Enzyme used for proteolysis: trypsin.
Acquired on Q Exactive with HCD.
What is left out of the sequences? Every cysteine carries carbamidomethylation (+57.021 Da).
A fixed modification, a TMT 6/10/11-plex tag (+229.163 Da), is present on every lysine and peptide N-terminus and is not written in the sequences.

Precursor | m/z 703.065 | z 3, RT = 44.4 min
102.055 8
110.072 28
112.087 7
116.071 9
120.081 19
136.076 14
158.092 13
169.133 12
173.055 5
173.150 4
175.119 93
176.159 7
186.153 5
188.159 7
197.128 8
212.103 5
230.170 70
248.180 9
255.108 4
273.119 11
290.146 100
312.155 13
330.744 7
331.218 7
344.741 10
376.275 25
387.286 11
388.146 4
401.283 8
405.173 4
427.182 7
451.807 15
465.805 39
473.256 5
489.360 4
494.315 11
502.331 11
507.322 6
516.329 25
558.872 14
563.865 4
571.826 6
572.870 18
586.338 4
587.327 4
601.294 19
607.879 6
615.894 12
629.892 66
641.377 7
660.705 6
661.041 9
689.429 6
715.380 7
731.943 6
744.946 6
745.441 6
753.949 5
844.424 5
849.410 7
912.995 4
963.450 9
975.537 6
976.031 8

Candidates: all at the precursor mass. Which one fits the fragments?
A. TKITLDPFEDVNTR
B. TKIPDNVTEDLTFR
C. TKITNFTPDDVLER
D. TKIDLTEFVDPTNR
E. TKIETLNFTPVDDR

Candidate E: TKIETLNFTPVDDR. b and y ions with a match: 5 for A, 5 for B, 5 for C, 4 for D and 14 for E.

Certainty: 99%
Fragment matches: y2 290.15, y1 175.12, whole tag 230.17, b7^2+ 629.89, b4^2+ 465.81, b5^2+ 516.33, y5 601.29, immonium F 120.08, b6^2+ 572.87, y1-NH3 158.09, internal-PVD 312.16, internal-PV-CO 169.13, y2-NH3 273.12, b2^2+ 344.74, y8 963.45, internal-PV 197.13, b3^2+ 401.28, immonium E 102.06, b1 331.22, internal-PVDD 427.18, immonium R-NH3 112.09, y7 849.41, b9-NH3^2+ 745.44, b5-H2O^2+ 507.32, b9-H2O^2+ 744.95, b9^2+ 753.95, y3-NH3 388.15, y3 405.17, b6-H2O^2+ 563.87